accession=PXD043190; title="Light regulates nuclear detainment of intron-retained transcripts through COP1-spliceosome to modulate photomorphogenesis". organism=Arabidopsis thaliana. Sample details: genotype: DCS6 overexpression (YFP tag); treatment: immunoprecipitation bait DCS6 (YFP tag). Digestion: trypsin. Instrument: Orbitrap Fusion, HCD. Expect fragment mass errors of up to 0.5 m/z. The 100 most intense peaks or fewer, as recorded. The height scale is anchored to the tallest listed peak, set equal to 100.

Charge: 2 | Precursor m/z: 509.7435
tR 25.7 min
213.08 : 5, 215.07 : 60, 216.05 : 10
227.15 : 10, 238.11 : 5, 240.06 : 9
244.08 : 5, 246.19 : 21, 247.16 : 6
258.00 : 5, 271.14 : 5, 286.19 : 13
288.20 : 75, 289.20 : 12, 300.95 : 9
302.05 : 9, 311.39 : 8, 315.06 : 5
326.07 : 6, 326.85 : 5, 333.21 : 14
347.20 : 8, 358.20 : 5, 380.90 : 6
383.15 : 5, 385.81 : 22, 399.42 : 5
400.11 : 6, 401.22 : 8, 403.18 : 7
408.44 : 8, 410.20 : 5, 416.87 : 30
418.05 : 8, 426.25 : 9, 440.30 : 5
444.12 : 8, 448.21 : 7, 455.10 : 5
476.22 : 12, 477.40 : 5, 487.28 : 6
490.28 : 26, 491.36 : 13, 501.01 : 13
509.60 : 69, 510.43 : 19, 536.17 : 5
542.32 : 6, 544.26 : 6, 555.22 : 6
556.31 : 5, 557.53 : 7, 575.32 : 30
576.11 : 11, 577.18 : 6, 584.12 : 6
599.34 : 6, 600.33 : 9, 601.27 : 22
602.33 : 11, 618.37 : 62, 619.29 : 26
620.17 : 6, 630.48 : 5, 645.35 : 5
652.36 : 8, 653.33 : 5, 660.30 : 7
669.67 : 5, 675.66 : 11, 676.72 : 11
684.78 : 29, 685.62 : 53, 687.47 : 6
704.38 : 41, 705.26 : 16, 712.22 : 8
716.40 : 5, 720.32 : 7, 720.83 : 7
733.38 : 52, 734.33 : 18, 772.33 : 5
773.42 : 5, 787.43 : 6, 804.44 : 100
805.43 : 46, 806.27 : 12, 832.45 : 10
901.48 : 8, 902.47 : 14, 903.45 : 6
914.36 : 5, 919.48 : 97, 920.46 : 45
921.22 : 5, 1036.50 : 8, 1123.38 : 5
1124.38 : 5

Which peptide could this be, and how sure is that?
#1 VDADQSDLR - 0.99

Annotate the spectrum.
[(215.07, "b(2)+"), (286.19, "b(3)+"), (288.20, "y(2)+"), (383.15, "b(4)-H2O+"), (401.22, "b(4)+"), (403.18, "y(3)+"), (490.28, "y(4)+"), (501.01, "parent-H2O++"), (599.34, "b(6)-NH3+"), (600.33, "y(5)-H2O+"), (601.27, "y(5)-NH3+"), (602.33, "y(5)-NH3+ isotope"), (618.37, "y(5)+"), (619.29, "y(5)+ isotope"), (716.40, "y(6)-NH3+"), (733.38, "y(6)+"), (734.33, "y(6)+ isotope"), (787.43, "y(7)-NH3+"), (804.44, "y(7)+"), (805.43, "y(7)+ isotope"), (901.48, "y(8)-H2O+"), (919.48, "y(8)+"), (920.46, "y(8)+ isotope")]